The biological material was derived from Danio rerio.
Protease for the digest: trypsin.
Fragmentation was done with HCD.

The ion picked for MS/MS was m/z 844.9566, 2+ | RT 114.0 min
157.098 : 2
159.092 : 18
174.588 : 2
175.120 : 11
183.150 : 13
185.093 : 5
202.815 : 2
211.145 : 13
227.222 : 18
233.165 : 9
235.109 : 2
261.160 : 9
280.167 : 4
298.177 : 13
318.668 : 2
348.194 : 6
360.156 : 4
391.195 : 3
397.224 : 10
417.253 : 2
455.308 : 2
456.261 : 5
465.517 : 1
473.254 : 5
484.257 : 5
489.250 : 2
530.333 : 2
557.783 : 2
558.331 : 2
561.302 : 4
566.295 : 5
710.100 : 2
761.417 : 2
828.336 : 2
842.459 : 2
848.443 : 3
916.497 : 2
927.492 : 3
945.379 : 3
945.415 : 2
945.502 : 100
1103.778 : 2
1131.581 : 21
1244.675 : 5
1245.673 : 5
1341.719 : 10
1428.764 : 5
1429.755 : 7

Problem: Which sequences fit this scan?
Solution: LFSPLWPSSLGITDR, 0.99

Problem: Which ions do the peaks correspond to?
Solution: 157.098 [int(SP-CO)], 159.092 [imm. W], 175.120 [y1], 183.150 [int(PL-CO)], 185.093 [int(SP)], 211.145 [int(PL)], 233.165 [a2], 235.109 [int(FS)], 261.160 [b2], 280.167 [int(SPL-H2O)], 298.177 [int(SPL)], 348.194 [b3], 391.195 [y3], 397.224 [int(PLW)], 473.254 [y9 2+], 484.257 [int(SPLW)], 530.333 [a5], 557.783 [y10-NH3 2+], 558.331 [b5], 561.302 [y5], 566.295 [y10 2+], 761.417 [y7], 848.443 [y8], 927.492 [y9-H2O], 945.502 [y9], 1131.581 [y10], 1244.675 [y11], 1245.673 [y11 iso1], 1341.719 [y12], 1428.764 [y13]